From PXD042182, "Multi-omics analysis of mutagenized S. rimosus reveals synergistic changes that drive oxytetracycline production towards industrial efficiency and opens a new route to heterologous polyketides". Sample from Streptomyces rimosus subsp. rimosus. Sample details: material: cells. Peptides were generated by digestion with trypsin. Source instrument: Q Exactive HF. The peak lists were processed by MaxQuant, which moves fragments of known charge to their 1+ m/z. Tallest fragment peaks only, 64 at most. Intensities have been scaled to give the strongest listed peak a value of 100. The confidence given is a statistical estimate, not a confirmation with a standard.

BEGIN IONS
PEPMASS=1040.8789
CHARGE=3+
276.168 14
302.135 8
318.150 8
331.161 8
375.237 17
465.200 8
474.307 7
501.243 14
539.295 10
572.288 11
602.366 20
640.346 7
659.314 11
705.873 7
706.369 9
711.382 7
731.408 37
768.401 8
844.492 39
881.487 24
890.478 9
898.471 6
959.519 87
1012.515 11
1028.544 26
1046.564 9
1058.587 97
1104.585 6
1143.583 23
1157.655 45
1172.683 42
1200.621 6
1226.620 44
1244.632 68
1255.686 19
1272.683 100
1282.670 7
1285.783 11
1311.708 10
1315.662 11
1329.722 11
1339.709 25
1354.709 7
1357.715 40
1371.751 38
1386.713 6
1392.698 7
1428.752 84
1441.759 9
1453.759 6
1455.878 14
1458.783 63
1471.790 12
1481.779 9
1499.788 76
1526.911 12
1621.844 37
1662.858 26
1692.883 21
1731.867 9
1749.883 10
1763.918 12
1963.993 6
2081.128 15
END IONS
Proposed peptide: DRPGITAGLFDTLAAYSVDVVDIEQVVTR (firm)
Modifications: none
Molecular formula: C138H222N36O46
Calculated monoisotopic mass: 3119.6139 Da
Explained intensity: 81%
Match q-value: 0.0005
Precursor neutral mass: 3119.615 Da
Fragment assignments: y_2+ = 276.168 | SVD internal = 302.135 | y_3+ = 375.237 | YSVD internal = 465.200 | y_4+ = 474.307 | b_5+ = 539.295 | y_5+ = 602.366 | b_6+ = 640.346 | b_14-H2O++ = 705.873 | b_14-NH3++ = 706.369 | b_7+ = 711.382 | y_6+ = 731.408 | b_8+ = 768.401 | y_7+ = 844.492 | b_9+ = 881.487 | y_8+ = 959.519 | y_9+ = 1058.587 | b_11+ = 1143.583 | y_10+ = 1157.655 | b_12-H2O+ = 1226.620 | b_12+ = 1244.632 | y_11+ = 1272.683 | y_24-H2O++ = 1282.670 | b_25-NH3++ = 1315.662 | a_13+ = 1329.722 | b_13-H2O+ = 1339.709 | b_13+ = 1357.715 | y_12+ = 1371.751 | b_14+ = 1428.752 | y_13-NH3+ = 1441.759 | y_13+ = 1458.783 | a_15+ = 1471.790 | b_15-H2O+ = 1481.779 | b_15+ = 1499.788 | y_14+ = 1621.844 | b_16+ = 1662.858 | y_15+ = 1692.883 | b_17-H2O+ = 1731.867 | b_17+ = 1749.883 | y_16+ = 1763.918 | b_19+ = 1963.993